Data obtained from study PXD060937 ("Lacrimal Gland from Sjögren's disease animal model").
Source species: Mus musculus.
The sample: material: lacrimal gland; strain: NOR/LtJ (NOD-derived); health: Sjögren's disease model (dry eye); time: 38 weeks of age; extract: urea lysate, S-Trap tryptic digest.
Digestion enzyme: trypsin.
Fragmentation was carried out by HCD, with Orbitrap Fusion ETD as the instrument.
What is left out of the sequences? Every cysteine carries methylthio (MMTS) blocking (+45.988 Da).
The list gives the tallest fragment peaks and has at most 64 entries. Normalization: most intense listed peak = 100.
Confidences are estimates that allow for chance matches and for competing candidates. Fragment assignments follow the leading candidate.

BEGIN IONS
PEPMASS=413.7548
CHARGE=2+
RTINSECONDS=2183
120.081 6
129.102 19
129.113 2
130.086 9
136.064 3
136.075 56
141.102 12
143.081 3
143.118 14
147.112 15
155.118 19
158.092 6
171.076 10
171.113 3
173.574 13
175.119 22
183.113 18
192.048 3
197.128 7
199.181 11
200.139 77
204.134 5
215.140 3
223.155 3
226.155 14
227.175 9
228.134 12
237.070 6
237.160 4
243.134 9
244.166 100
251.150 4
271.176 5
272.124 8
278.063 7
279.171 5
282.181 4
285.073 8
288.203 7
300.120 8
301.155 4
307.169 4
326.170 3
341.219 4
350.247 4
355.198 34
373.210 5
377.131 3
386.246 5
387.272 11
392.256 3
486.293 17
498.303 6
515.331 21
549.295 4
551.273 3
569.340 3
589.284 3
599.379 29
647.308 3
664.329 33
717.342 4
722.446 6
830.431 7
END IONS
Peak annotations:
* 147.112 = y1
* 244.166 = y2
* 373.210 = y3
* 486.293 = y4
* 599.379 = y5
* 228.134 = b2
* 341.219 = b3
* 129.102 = y1-18
* 130.086 = y1-17
* 226.155 = y2-18
* 355.198 = y3-18
* 200.139 = a2
Interpretation: NILLEPK
Confidence: 0.99
Elemental formula: C38H67N9O11; Intensity explained: 44%; Bonds covered: 5 of 6; Neutral mass: 825.495 Da; Order not fixed by the main ion series: N1-I2